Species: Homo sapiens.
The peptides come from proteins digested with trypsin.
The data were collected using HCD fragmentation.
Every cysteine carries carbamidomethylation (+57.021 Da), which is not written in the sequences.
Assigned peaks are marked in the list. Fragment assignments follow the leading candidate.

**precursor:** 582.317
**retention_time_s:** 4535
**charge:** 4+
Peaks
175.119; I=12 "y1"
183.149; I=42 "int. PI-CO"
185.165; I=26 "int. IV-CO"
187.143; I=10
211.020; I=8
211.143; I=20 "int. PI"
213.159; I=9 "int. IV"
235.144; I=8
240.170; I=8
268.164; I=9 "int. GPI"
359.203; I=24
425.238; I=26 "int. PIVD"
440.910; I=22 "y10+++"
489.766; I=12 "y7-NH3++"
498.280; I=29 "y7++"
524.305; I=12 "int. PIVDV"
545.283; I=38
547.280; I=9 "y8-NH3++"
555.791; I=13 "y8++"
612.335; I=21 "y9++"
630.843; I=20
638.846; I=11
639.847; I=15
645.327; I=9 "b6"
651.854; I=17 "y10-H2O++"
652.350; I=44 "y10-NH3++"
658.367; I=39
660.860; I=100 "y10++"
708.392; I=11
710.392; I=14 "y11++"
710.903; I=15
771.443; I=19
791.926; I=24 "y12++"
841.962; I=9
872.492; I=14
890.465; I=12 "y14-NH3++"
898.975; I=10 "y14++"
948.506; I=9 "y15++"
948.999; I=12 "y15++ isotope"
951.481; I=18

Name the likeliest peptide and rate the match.
#1 YGPIVDVYVPLDFYTRRPR [very strong, 99%]

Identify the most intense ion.
The peak at m/z 660.860 is y10++: the last 10 residues (PLDFYTRRPR), charge 2+.